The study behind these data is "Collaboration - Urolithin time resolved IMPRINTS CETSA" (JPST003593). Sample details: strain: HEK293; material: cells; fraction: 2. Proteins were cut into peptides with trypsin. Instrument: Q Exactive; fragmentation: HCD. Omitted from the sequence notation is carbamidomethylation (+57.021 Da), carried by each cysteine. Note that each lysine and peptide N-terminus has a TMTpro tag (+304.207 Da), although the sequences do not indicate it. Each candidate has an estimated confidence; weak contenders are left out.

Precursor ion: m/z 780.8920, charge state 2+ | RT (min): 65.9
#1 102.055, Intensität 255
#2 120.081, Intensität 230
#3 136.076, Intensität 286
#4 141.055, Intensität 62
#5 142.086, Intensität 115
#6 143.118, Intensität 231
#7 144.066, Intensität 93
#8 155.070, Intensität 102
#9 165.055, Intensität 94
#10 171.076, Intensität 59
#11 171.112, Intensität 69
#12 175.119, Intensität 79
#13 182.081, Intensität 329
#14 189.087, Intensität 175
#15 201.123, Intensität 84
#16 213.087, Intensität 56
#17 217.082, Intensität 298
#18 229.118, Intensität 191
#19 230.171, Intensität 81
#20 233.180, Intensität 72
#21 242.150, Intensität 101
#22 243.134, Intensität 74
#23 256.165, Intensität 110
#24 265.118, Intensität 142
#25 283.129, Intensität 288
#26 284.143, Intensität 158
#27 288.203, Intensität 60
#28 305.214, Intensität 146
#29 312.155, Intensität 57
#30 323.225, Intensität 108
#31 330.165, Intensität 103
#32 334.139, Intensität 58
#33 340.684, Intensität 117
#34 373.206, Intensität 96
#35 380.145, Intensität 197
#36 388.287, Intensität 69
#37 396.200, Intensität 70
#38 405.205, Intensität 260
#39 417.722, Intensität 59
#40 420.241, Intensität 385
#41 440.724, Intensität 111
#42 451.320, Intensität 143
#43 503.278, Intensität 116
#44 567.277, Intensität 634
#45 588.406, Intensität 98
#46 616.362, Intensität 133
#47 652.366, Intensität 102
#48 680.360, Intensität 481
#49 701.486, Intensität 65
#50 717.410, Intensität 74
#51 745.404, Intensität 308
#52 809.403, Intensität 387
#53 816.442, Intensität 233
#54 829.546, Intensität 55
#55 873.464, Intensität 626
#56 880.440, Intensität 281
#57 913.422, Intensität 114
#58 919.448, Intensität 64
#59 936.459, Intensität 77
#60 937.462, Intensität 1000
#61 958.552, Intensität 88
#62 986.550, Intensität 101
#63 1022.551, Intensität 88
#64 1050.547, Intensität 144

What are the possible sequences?
DM(ox)LEAGILDTY
Confidence in the match: 0.99

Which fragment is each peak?
102.055: immonium E
136.076: immonium Y
143.118: int. GI-CO
171.112: int. GI
182.081: y1
189.087: int. DT-CO
201.123: int. LD-CO
217.082: int. DT
229.118: int. LD
242.150: int. AGI
243.134: int. LE
265.118: y2-H2O
283.129: y2
305.214: tag ion
312.155: int. LDT-H2O
330.165: int. LDT
380.145: y3-H2O
420.241: b1
503.278: b2-CH4SO
567.277: b2
616.362: b3-CH4SO
652.366: a3
680.360: b3
745.404: b4-CH4SO
809.403: b4
816.442: b5-CH4SO
873.464: b6-CH4SO
880.440: b5
919.448: b6-H2O
937.462: b6
986.550: b7-CH4SO
1022.551: a7
1050.547: b7

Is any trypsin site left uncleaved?
It has none.

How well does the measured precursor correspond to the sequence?
Calc. m/z 780.8930, error -1.2 ppm.

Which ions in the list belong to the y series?
y1 and y2.